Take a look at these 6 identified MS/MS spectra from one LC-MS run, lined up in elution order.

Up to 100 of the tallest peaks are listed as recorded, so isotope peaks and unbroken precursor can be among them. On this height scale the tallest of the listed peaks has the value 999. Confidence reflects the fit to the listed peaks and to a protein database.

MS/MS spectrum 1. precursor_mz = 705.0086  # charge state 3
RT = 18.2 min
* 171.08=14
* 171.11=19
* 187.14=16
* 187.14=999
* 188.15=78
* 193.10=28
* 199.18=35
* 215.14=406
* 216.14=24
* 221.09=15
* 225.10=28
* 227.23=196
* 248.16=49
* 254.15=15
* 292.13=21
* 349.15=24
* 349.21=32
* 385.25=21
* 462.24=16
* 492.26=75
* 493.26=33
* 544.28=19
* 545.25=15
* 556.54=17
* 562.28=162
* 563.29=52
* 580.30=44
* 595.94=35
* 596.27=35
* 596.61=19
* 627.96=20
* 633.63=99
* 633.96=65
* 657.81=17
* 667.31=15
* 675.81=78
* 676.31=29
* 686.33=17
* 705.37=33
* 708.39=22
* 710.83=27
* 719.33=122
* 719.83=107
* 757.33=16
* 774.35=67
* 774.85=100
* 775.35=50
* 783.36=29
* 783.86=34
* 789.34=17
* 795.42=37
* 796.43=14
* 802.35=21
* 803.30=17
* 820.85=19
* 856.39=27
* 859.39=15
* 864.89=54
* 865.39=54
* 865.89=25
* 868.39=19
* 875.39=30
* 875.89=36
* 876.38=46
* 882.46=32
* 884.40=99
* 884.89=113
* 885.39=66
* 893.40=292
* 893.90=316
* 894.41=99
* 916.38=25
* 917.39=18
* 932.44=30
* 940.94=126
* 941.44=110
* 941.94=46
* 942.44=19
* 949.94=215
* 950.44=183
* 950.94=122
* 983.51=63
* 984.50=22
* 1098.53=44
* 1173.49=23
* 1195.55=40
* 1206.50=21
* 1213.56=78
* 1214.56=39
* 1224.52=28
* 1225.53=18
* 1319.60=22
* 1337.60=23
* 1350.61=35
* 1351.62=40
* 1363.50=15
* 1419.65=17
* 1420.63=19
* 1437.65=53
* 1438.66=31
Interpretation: TLIGYQSHDDTSSKSGSTTK (prob. 0.99)
Neutral mass: 2112.004 Da
Identified fragments: a2 at 187.14 | b2 at 215.14 | y17^2 isotope at 893.90 | y17^2 at 893.40 | y18^2 at 949.94 | y18^2 isotope at 950.44 | y6-H2O at 562.28 | y18-H2O^2 at 940.94 | y14^2 at 719.33 | y18^2 2nd isotope at 950.94 | y17-H2O^2 isotope at 884.89 | y18-H2O^2 isotope at 941.44 | y14^2 isotope at 719.83 | y15-NH3^2 at 774.85 | y18^3 at 633.63 | y17-H2O^2 at 884.40 | y17^2 2nd isotope at 894.41 | y12 at 1213.56 | y13^2 at 675.81 | a2 isotope at 188.15 | y10^2 at 492.26 | y15-H2O^2 at 774.35 | y17-H2O^2 2nd isotope at 885.39 | y18^3 isotope at 633.96 | y10 at 983.51 | y16^2 isotope at 865.39 | y16^2 at 864.89 | y14 at 1437.65 | y6-H2O isotope at 563.29 | y15-NH3^2 isotope at 775.35 | y2 at 248.16 | y18-H2O^2 2nd isotope at 941.94 | y6 at 580.30 | y11 at 1098.53 | y12-H2O at 1195.55 | y13 isotope at 1351.62 | y12 isotope at 1214.56 | y8 at 795.42 | y17^3 at 595.94 | y17^3 isotope at 596.27 | y13 at 1350.61 | y15^2 isotope at 783.86 | y9 at 882.46 | y3 at 349.21 | y14 isotope at 1438.66 | y13^2 isotope at 676.31 | y15^2 at 783.36 | int SH at 225.10 | int GY-CO at 193.10 | y16^2 2nd isotope at 865.89 | int GYQ at 349.15 | b2 isotope at 216.14 | y7 at 708.39 | y10 isotope at 984.50 | b4 at 385.25 | int YQ at 292.13 | y14-NH3 at 1420.63 | y17^3 2nd isotope at 596.61 | int IG at 171.11 | y18-H2O^2 3rd isotope at 942.44 | int IGYQ at 462.24 | int GY at 221.09 | y8 isotope at 796.43

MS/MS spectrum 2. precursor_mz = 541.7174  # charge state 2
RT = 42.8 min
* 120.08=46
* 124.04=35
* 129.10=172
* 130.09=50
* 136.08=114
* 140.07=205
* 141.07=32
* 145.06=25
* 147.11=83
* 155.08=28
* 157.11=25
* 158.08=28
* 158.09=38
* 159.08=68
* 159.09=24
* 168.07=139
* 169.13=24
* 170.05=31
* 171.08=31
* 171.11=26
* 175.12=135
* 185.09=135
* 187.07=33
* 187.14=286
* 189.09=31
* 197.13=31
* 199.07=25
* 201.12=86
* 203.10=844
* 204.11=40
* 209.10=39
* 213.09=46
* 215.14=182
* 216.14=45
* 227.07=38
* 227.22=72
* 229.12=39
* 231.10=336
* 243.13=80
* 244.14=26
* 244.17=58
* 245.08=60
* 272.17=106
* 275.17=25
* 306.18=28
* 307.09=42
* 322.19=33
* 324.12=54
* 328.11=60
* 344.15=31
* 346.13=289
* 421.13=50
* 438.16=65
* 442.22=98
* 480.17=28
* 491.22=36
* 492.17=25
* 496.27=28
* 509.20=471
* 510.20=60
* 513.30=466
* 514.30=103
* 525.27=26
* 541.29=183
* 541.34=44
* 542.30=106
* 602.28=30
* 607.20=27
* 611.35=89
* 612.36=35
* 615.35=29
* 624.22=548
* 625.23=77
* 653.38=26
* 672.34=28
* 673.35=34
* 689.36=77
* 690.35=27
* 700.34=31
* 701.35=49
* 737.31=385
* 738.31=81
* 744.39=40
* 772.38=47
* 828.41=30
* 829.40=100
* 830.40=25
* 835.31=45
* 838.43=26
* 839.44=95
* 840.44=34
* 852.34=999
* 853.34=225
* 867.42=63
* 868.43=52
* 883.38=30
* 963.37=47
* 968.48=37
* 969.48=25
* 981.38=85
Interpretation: TEDLDANC[+45.9877]R (prob. 0.90)
Neutral mass: 1081.420 Da
Identified fragments: y7 at 852.34 | a2 at 203.10 | y5 at 624.22 | y4 at 509.20 | y6 at 737.31 | b2 at 231.10 | b3 at 346.13 | y7 isotope at 853.34 | y1 at 175.12 | int DL-CO at 201.12 | y8 at 981.38 | y6 isotope at 738.31 | y5 isotope at 625.23 | int DA-CO at 159.08 | y3 at 438.16 | b3-H2O at 328.11 | int ED at 245.08 | y4 isotope at 510.20 | y2 at 324.12 | y3-NH3 at 421.13 | y8-H2O at 963.37 | b2-H2O at 213.09 | y7-NH3 at 835.31 | y2-NH3 at 307.09 | a2 isotope at 204.11 | int DL at 229.12 | int ED-H2O at 227.07 | y1-NH3 at 158.09 | int DA at 187.07 | int DLD at 344.15 | y5-NH3 at 607.20 | y1-H2O at 157.11 | y4-NH3 at 492.17

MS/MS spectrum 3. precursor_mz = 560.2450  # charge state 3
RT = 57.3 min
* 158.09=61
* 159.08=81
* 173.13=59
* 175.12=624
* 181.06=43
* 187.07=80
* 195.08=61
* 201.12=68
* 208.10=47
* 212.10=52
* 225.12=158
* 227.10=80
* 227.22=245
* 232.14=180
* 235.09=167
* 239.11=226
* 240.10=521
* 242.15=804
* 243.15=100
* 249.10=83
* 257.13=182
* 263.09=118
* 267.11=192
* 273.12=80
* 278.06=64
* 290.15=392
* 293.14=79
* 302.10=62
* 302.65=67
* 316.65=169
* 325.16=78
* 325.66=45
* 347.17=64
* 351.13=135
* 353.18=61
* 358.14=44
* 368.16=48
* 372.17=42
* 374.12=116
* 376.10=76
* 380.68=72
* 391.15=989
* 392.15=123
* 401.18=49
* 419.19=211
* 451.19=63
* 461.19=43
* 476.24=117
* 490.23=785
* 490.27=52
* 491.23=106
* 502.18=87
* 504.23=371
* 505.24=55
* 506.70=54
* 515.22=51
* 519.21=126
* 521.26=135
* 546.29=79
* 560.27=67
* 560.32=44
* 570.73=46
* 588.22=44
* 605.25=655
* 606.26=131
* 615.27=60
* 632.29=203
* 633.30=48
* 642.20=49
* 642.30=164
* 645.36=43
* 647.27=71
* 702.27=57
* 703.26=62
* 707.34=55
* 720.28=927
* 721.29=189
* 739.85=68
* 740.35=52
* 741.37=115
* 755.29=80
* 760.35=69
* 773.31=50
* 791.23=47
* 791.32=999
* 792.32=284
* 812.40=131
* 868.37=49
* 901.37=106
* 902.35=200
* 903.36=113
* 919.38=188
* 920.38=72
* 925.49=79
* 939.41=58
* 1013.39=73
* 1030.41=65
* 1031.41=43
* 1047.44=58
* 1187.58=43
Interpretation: IQC[+45.9877]LQQQADDAEDR (prob. 0.90)
Neutral mass: 1677.713 Da
Identified fragments: y7 at 791.32 | b3 at 391.15 | y6 at 720.28 | b2 at 242.15 | y4 at 490.23 | y5 at 605.25 | y1 at 175.12 | y2 at 290.15 | b4 at 504.23 | y7 isotope at 792.32 | y3 at 419.19 | b5 at 632.29 | y8-NH3 at 902.35 | y6 isotope at 721.29 | y8 at 919.38 | int QQ at 257.13 | int C[+45.9877]L-CO at 235.09 | b2-NH3 at 225.12 | y5 isotope at 606.26 | int QC[+45.9877]LQ at 519.21 | b3 isotope at 392.15 | int C[+45.9877]L at 263.09 | a4 at 476.24 | b3-NH3 at 374.12 | y8-NH3 isotope at 903.36 | y8-H2O at 901.37 | y4 isotope at 491.23 | b2 isotope at 243.15 | int AD-CO at 159.08 | int AD at 187.07 | y2-NH3 at 273.12 | y8 isotope at 920.38 | b6 at 760.35 | y9-NH3 at 1030.41 | int QC[+45.9877] at 278.06 | y8-H2O^2 at 451.19 | int ADD at 302.10 | y1-NH3 at 158.09 | b5-NH3 at 615.27 | y9 at 1047.44 | y6-H2O at 702.27 | b4 isotope at 505.24 | y9-H2O^2 at 515.22 | y7-H2O at 773.31 | y3-H2O at 401.18 | b5 isotope at 633.30 | y5-NH3 at 588.22 | y9-NH3 isotope at 1031.41

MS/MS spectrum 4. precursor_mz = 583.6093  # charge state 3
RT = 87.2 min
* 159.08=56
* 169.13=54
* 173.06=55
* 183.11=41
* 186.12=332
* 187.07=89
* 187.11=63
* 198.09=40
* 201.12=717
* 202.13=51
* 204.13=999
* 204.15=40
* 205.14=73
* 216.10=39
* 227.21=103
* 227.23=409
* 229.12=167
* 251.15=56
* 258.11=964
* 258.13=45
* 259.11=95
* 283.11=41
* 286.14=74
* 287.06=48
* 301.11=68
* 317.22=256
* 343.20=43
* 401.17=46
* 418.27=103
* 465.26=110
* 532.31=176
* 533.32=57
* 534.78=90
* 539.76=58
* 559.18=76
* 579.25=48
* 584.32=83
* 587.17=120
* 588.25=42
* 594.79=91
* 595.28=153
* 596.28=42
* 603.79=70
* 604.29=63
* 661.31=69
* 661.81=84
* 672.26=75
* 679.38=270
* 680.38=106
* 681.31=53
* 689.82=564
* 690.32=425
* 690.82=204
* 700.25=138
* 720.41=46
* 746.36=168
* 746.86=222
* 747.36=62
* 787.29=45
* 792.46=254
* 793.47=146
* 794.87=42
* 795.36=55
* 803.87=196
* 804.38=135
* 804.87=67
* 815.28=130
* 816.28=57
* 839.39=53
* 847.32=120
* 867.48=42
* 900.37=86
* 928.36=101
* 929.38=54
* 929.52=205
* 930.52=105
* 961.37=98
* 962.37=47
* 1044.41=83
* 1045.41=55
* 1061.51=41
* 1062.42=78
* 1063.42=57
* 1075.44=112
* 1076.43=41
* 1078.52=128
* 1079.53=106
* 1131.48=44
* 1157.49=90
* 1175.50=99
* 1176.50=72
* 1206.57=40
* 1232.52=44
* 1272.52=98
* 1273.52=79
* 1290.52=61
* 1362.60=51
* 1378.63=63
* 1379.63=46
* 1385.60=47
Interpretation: AADLGDQC[+45.9877]HLFNTLGK (prob. 0.90)
Neutral mass: 1747.806 Da
Identified fragments: y2 at 204.13 | b3 at 258.11 | y4-NH3^2 at 201.12 | y12^2 at 689.82 | y12^2 isotope at 690.32 | y2-H2O at 186.12 | y6 at 679.38 | y3 at 317.22 | y7 at 792.46 | y13^2 isotope at 746.86 | y8 at 929.52 | y12^2 2nd isotope at 690.82 | y14^2 at 803.87 | y5 at 532.31 | y13^2 at 746.36 | int DL at 229.12 | y10-NH3^2 at 595.28 | y7 isotope at 793.47 | y14^2 isotope at 804.38 | y9 at 1078.52 | y8^2 at 465.26 | y9 isotope at 1079.53 | y6 isotope at 680.38 | y8 isotope at 930.52 | y4 at 418.27 | b3 isotope at 259.11 | y10-H2O^2 at 594.79 | int AD at 187.07 | y11^2 isotope at 661.81 | int DLG at 286.14 | y2 isotope at 205.14 | y10^2 at 603.79 | y11^2 at 661.31 | int GDQ at 301.11 | y14^2 2nd isotope at 804.87 | y12 at 1378.63 | y2-NH3 at 187.11 | y10^2 isotope at 604.29 | y13^2 2nd isotope at 747.36 | y9^2 at 539.76 | y5 isotope at 533.32 | int AD-CO at 159.08 | int HL at 251.15 | int GD at 173.06 | y14-NH3^2 at 795.36 | y12-NH3^2 at 681.31 | y15^2 at 839.39 | int C[+45.9877]H at 287.06 | int DLGD at 401.17 | y12 isotope at 1379.63 | y14-H2O^2 at 794.87 | int NT-H2O at 198.09 | y10 at 1206.57 | int NT at 216.10

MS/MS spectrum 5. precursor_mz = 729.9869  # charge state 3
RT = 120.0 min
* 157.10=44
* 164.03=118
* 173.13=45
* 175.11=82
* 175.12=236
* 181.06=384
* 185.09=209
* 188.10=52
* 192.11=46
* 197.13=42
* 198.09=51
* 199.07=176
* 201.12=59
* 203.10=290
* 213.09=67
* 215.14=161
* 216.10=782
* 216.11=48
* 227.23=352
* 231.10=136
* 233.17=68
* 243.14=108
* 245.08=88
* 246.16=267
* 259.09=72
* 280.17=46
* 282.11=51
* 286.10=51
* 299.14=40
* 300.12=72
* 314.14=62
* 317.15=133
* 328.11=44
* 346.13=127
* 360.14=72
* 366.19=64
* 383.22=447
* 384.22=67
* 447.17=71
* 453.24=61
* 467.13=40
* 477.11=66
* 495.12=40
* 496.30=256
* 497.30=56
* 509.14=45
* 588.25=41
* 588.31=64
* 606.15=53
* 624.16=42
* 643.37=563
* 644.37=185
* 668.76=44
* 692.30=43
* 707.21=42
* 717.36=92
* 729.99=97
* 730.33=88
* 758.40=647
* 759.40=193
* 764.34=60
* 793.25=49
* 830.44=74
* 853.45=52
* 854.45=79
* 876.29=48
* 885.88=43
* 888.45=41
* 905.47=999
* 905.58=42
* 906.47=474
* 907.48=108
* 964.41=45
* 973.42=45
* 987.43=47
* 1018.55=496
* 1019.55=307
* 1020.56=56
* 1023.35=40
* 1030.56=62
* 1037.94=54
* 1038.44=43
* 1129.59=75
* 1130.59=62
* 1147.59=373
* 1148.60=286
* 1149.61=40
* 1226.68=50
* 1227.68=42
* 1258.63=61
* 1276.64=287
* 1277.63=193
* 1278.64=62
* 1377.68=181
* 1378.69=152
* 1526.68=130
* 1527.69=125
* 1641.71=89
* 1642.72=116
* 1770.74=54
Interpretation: SQTTEDC[+45.9877]TEELFDFLHAR (prob. 0.90)
Neutral mass: 2186.939 Da
Identified fragments: y7 at 905.47 | b2 at 216.10 | y6 at 758.40 | y5 at 643.37 | y8 at 1018.55 | y7 isotope at 906.47 | y3 at 383.22 | y9 at 1147.59 | y8 isotope at 1019.55 | int TT at 203.10 | y10 at 1276.64 | y9 isotope at 1148.60 | y2 at 246.16 | y4 at 496.30 | y1 at 175.12 | int TT-H2O at 185.09 | y10 isotope at 1277.63 | y6 isotope at 759.40 | y5 isotope at 644.37 | y11 at 1377.68 | b2-NH3 at 199.07 | int EL-CO at 215.14 | y11 isotope at 1378.69 | int TE at 231.10 | b3 at 317.15 | y12 at 1526.68 | int TED at 346.13 | y12 isotope at 1527.69 | y13 isotope at 1642.72 | int EL at 243.14 | y7 2nd isotope at 907.48 | y13 at 1641.71 | int ED at 245.08 | int TT-CO at 175.11 | y9-H2O at 1129.59 | int TEE at 360.14 | int EE at 259.09 | b3-NH3 at 300.12 | int TTED at 447.17 | int TE-H2O at 213.09 | y3 isotope at 384.22 | y3-NH3 at 366.19 | y9-H2O isotope at 1130.59 | y10 2nd isotope at 1278.64 | y10-H2O at 1258.63 | y7^2 at 453.24 | y8 2nd isotope at 1020.56 | y4 isotope at 497.30 | a2 at 188.10 | b2-H2O at 198.09 | b7-H2O at 793.25 | y3^2 at 192.11 | int C[+45.9877]TEE at 509.14 | int TED-H2O at 328.11 | y14^2 at 885.88 | y7-NH3 at 888.45 | int TEDC[+45.9877] at 495.12 | b3-H2O at 299.14 | y9 2nd isotope at 1149.61 | b9-H2O at 1023.35

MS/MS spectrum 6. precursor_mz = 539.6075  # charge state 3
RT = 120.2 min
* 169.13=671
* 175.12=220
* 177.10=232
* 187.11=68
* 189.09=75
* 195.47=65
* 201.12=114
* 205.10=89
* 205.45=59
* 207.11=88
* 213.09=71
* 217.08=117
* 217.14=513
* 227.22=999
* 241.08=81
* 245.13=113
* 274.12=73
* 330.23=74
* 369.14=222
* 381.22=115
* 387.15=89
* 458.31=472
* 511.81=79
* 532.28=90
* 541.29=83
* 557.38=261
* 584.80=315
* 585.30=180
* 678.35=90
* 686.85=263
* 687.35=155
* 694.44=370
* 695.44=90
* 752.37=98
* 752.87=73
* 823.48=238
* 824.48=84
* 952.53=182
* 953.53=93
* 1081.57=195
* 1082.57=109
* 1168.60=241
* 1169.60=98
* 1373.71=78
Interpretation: IMGFSEEEHVGLLR (prob. 0.99)
Neutral mass: 1615.801 Da
Identified fragments: a2 at 217.14 | y4 at 458.31 | y6 at 694.44 | y10^2 at 584.80 | y12^2 at 686.85 | y5 at 557.38 | y10 at 1168.60 | y7 at 823.48 | int GF-CO at 177.10 | y1 at 175.12 | y9 at 1081.57 | y8 at 952.53 | y10^2 isotope at 585.30 | y12^2 isotope at 687.35 | int SE at 217.08 | b2 at 245.13 | y9 isotope at 1082.57 | y10 isotope at 1169.60 | y13^2 at 752.37 | y8 isotope at 953.53 | y9-H2O^2 at 532.28 | y12-NH3^2 at 678.35 | y6 isotope at 695.44 | int GF at 205.10 | y7 isotope at 824.48 | y9^2 at 541.29 | int SE-CO at 189.09 | y13^2 isotope at 752.87

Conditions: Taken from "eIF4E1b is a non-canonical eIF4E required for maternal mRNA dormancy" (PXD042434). organism=Danio rerio. The study asks how the germline-specific cap-binding protein eIF4E1b stores and represses maternal mRNAs in zebrafish. Interaction partners were identified by anti-GFP immunoprecipitation with mass spectrometry from oocytes and embryos expressing GFP-tagged eIF4E1b or eIF4E1c, with wild-type lysates as bead controls. TMT proteomics of embryo stages and proteomics of mutant gonads were also performed. The protease used was trypsin. The fragments were produced by HCD.